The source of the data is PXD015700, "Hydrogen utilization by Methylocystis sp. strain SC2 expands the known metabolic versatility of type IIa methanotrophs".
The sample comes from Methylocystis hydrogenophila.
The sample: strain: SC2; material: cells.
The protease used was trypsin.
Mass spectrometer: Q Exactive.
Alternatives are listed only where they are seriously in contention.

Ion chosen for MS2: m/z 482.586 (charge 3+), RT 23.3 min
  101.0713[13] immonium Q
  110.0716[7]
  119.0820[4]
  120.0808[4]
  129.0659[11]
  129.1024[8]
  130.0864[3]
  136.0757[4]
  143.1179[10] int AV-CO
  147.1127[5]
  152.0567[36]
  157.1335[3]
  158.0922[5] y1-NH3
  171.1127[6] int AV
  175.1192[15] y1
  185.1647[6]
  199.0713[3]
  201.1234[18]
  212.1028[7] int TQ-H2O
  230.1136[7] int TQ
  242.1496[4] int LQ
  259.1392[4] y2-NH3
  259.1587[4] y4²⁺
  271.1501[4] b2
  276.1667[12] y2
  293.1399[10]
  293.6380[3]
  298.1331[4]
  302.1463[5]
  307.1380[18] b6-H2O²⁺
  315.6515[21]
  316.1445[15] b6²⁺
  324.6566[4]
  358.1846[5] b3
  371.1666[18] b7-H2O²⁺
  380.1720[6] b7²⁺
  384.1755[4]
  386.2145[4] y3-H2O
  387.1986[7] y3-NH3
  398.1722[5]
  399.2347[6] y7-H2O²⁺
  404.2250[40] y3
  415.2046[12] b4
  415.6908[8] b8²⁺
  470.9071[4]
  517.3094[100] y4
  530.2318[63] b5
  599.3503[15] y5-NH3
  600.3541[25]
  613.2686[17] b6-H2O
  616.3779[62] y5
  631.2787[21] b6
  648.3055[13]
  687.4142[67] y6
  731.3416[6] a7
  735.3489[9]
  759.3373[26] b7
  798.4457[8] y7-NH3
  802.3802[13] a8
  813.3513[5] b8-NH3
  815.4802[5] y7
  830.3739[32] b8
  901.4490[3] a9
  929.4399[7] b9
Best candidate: RNSGDTQAVLQTR
Est. probability: 99%
Modified residues: none | Molecular formula: C57H100N22O22 | Explained intensity: 75% | Backbone bonds with an ion: 11 of 12 | Protein: TonB-dependent receptor (F7D13_11040, A0ABX6EM50) | Order taken from the database: R1-N2